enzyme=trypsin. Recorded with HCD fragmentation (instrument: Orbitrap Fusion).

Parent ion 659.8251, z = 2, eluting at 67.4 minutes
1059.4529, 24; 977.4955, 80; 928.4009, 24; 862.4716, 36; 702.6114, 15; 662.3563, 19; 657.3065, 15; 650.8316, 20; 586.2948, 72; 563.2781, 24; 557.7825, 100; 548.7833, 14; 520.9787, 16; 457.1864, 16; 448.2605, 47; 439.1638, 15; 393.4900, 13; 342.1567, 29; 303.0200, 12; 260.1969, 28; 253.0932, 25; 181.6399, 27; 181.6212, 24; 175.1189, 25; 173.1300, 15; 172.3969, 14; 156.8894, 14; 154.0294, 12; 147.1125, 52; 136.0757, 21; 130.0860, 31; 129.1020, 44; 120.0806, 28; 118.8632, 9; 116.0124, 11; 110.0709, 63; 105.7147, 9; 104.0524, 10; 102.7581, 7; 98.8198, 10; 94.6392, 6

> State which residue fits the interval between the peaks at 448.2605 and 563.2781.
Peak-to-peak difference 115.0176; matches aspartate (D), residue mass 115.0269.

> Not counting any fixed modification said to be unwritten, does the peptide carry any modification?
Negative.

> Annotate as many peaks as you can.
104.05: imm. M
110.07: imm. H
120.08: imm. F
129.10: y1-H2O+
130.09: y1-NH3+
147.11: y1+
253.09: int HD
260.20: y2+
342.16: b3+
448.26: y4+
457.19: b4+
548.78: y10-H2O++
557.78: y10++
563.28: y5+
586.29: y11++
650.83: parent-H2O++
657.31: b6+
662.36: y6+
862.47: y8+
928.40: b9+
977.50: y9+
1059.45: b10+

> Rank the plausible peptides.
FGHDSLVDGMLK (secure)

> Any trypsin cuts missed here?
The peptide contains none.

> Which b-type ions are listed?
b3, b4, b6, b9 and b10.

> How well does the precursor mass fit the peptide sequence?
From the calculated m/z, 659.8266, an error of -2.3 ppm follows.

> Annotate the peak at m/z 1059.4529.
m/z 1059.4529, ion b10+, the first 10 residues (FGHDSLVDGM), charge 1+.